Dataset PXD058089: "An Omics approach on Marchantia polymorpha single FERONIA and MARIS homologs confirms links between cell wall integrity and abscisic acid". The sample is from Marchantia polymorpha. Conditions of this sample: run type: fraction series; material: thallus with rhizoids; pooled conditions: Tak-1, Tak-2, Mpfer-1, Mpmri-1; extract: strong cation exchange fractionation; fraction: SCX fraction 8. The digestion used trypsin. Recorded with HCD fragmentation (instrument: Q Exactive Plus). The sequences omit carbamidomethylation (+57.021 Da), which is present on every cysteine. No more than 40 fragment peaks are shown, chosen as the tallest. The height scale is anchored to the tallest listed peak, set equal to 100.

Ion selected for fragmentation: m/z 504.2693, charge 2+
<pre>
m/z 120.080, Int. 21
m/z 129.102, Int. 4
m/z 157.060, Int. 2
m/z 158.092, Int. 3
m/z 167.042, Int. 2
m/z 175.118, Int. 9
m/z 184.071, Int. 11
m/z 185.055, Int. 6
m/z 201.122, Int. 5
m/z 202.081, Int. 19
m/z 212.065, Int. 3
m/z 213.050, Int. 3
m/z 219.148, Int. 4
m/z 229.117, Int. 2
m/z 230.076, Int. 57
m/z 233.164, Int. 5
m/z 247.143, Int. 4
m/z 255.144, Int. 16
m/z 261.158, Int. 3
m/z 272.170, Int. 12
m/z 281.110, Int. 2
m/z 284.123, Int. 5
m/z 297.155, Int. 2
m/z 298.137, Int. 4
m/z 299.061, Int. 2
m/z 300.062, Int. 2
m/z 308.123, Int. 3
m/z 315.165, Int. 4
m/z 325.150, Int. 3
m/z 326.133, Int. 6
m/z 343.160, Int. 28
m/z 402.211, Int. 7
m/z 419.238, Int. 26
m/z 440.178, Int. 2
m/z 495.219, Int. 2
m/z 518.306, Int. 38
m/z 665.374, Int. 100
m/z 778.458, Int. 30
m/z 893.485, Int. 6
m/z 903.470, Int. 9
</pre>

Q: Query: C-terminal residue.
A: Arginine, symbol R.

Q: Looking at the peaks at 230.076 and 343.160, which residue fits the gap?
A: Taking the difference yields 113.084, in agreement with leucine or isoleucine (L/I), residue mass 113.084.

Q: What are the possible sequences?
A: NDIFVFPR
Reliability: near certain, 99%

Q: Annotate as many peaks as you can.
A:
  120.08 F immonium
  158.09 y1-NH3
  175.12 y1
  201.12 int DI-CO
  202.08 a2
  212.07 b2-H2O
  213.05 b2-NH3
  219.15 int FV-CO
  229.12 int DI
  230.08 b2
  233.16 int IF-CO
  247.14 int FV
  255.14 y2-NH3
  261.16 int IF
  272.17 y2
  315.17 a3
  325.15 b3-H2O
  326.13 b3-NH3
  343.16 b3
  402.21 y3-NH3
  419.24 y3
  518.31 y4
  665.37 y5
  778.46 y6
  893.49 y7

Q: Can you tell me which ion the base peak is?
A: m/z 665.374, ion y5, the last 5 residues (FVFPR), charge 1+.

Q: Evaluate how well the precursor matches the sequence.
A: Referenced to the computed m/z of 504.2691, the error is +0.4 ppm.